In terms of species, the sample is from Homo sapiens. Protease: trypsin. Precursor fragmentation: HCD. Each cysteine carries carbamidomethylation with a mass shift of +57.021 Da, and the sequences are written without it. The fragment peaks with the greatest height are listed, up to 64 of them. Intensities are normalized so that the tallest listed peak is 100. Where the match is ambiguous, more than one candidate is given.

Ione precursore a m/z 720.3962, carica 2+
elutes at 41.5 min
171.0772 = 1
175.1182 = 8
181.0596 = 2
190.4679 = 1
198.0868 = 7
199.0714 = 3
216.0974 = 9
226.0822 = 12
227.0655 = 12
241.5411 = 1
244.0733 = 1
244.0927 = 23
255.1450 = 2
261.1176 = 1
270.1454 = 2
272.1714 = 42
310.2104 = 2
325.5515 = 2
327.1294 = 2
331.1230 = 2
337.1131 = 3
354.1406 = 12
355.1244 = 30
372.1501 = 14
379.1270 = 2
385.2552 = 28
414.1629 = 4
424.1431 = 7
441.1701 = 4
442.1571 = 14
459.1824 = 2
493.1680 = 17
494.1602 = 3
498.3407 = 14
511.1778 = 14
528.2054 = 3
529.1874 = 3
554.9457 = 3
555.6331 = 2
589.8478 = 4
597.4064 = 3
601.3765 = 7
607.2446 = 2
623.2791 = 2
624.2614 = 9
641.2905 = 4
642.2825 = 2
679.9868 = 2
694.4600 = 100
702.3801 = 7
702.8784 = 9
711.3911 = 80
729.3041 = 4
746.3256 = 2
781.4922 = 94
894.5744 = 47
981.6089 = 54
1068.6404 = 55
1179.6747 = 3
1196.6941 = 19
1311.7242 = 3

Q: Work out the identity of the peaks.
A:
ion	m/z
y1 +R	175.1182
y2 +P	272.1714
y3 +L	385.2552
y4 +L	498.3407
y5 +V	597.4064
y6 +P	694.4600
y7 +S	781.4922
y8 +L	894.5744
y9 +S	981.6089
y10 +S	1068.6404
y11 +Q	1196.6941
y12 +N(+0.98)	1311.7242
b2 +QN(+0.98)	244.0927
b3 +Q	372.1501
b4 +S	459.1824
b7 +SLS	746.3256
y2-NH3	255.1450
y11-NH3	1179.6747
y11-H2O^2	589.8478
b2-H2O	226.0822
b2-NH3	227.0655
b3-H2O	354.1406
b3-NH3	355.1244
b4-H2O	441.1701
b4-NH3	442.1571
b5-H2O	528.2054
b5-NH3	529.1874
b6-H2O	641.2905
b7-NH3	729.3041
a2	216.0974
precursor-H2O^2	711.3911
int PVL	310.2104
int N(+0.98)QS	331.1230

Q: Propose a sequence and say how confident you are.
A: QN(+0.98)QSSLSPVLLPR
Confidence: 99%